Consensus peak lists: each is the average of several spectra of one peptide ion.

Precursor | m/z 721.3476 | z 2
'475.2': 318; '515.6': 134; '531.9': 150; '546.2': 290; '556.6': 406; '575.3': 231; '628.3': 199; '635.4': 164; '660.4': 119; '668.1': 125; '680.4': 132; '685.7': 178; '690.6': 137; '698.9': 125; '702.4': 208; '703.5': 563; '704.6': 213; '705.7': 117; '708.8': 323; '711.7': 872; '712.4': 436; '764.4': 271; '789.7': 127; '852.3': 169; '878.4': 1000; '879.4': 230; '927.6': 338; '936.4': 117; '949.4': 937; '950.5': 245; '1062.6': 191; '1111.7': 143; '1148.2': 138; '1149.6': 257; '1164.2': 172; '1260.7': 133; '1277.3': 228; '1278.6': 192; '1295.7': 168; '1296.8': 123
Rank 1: EYSLANEM[Oxidation]DLIK, probability 99%
PTMs: oxidation on M8; Elemental formula: C62H100N14O23S; Intensity explained: 50%; Backbone bonds with an ion: 6 of 11; Source protein: Midasin (mdn1, O94248); Residues: 3206-3217; Residues the ladder does not order: E1-Y2, M8-K12
Peak assignments:
| m/z | ion |
|---|---|
| 475.2 | b4-H2O or y8²⁺ |
| 531.9 | y9²⁺ |
| 546.2 | b5-H2O |
| 575.3 | y10²⁺ |
| 635.4 | y5 |
| 660.4 | b6-H2O |
| 712.4 | p-H2O²⁺ |
| 764.4 | y6 |
| 878.4 | y7 |
| 879.4 | y7 iso1 |
| 936.4 | b8-H2O |
| 949.4 | y8 |
| 950.5 | y8 iso1 |
| 1062.6 | y9 |
| 1149.6 | y10 |
| 1278.6 | b11-NH3 |
| 1295.7 | b11 or y11-NH3 |

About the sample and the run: Organism of origin: Schizosaccharomyces pombe. Acquired with CID fragmentation. Fragments were measured at unit resolution, so match them within 0.5 m/z.